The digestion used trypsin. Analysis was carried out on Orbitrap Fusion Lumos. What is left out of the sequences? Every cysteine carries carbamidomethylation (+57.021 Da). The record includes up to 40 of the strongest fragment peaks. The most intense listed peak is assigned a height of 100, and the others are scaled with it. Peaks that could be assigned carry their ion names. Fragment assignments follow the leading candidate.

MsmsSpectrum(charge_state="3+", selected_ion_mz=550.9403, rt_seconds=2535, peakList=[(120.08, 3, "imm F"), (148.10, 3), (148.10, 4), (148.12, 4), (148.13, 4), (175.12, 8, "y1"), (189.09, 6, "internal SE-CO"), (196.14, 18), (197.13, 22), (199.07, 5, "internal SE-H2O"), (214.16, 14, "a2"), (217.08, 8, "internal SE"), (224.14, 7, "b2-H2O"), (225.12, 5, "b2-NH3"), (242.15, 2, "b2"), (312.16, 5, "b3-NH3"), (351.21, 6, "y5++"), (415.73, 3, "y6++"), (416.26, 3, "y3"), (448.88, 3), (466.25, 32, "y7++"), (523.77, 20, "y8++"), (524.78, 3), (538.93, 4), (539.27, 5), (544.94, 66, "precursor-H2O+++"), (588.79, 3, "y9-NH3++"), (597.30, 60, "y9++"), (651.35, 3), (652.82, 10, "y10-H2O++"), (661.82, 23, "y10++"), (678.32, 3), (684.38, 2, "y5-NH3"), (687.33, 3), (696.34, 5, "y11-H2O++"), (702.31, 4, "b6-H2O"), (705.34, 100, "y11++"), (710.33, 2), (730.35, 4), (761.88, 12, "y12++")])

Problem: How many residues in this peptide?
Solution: The peptide has 13 residues.

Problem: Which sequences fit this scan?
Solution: QLSEFDTEREQLR [near certain]